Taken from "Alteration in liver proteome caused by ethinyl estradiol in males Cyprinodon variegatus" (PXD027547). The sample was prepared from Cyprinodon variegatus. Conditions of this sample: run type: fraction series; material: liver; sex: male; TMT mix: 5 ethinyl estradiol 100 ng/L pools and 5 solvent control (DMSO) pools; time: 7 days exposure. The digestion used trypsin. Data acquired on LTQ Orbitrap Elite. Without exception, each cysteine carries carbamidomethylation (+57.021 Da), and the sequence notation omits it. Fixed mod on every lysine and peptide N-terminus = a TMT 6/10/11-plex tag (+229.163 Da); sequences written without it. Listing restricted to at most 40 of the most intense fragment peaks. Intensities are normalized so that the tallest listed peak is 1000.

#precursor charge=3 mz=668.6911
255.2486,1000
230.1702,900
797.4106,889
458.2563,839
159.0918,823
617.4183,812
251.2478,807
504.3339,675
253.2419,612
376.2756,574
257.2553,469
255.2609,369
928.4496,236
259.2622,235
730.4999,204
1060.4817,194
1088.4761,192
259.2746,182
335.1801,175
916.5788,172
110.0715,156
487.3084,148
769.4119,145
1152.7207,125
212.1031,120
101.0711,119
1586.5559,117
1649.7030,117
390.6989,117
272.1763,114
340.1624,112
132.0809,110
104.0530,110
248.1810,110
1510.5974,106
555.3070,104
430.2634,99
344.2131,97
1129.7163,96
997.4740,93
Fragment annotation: y1 at 376.2756, y2 at 504.3339, y3 at 617.4183, y4 at 730.4999, y5 at 916.5788, b1 at 344.2131, b2 at 458.2563, b3 at 555.3070, b5 at 797.4106, b6 at 928.4496, b7 at 1088.4761, y2-NH3 at 487.3084, a2 at 430.2634, a5 at 769.4119, a7 at 1060.4817, int. NP at 212.1031, int. PNQ at 340.1624, immonium Q at 101.0711, immonium M at 104.0530, immonium W at 159.0918, intact tag at 230.1702
First choice: NNPNQMCWLLQK
Certainty: 0.99
Molecular formula: C82[13C]8H144N22[15N]2O23S2 | Matched intensity: 60% | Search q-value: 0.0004